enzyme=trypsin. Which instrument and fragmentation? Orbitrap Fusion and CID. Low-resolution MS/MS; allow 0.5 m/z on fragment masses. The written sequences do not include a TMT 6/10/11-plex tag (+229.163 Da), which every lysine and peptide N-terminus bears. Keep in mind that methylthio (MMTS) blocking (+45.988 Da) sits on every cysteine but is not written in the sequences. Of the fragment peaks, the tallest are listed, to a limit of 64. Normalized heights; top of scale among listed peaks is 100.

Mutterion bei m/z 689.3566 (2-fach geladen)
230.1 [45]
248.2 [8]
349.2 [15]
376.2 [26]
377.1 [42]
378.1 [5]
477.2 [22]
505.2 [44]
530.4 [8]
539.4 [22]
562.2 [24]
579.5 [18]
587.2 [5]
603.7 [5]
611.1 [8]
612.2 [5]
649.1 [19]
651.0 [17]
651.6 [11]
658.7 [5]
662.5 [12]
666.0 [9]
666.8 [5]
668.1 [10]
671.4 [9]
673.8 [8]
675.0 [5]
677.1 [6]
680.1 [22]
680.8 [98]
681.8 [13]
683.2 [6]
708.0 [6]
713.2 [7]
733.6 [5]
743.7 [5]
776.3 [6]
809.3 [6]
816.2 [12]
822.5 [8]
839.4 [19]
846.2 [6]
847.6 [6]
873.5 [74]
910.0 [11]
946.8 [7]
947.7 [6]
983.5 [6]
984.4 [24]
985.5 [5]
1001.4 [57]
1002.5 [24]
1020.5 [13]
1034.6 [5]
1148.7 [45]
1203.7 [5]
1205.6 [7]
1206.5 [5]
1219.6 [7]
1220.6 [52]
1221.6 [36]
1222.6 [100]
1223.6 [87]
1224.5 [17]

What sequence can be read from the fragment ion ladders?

Given a precursor m/z of 689.3566 and a charge of 2+, the neutral mass equals 1376.699 Da.

The y ladder begins at 19.018 (water plus a proton) and is read from the C-terminus:
y1 376.2: +357.2 = K(+229.16)
y2 539.4: +163.2 = Y
y4 816.2: +276.8 = perhaps C(+45.99) + Q, or N + Y (order unknown)
y5 873.5: +57.3 = G
y6 1001.4: +127.9 = Q
Delta (MH+ - last y): 376.3 = F with the terminal +229.16

Beginning at a proton (1.007), read the b ions from the N-terminus:
b1 377.1: +376.1 = F with the terminal +229.16
b2 505.2: +128.1 = Q
b3 562.2: +57.0 = G
b5 839.4: +277.2 = perhaps C(+45.99) + Q, or N + Y (order unknown)
From the final b ion to the whole peptide (MH+ minus water): 520.3 = perhaps K(+229.16) + Y (order unknown)

The steps fix FQG[gap 277.2]YK, where a mass stands for residues that they leave open.

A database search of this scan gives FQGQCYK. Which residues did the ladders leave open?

- QC[Methylthio]: calculated 277.055, observed 277.2
Calculated mass 1376.699 Da; observed 1376.699 Da.

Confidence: fairly confident
Ions assigned:
349.2 → a_1
376.2 → y_1
377.1 → b_1
378.1 → b_1 isotope
477.2 → a_2
505.2 → b_2
539.4 → y_2
562.2 → b_3
662.5 → a_4
671.4 → y_3-NH3
680.8 → parent-H2O²⁺
816.2 → y_4
822.5 → b_5-NH3
839.4 → b_5
873.5 → y_5
983.5 → y_6-H2O
984.4 → b_6-H2O or y_6-NH3
1001.4 → y_6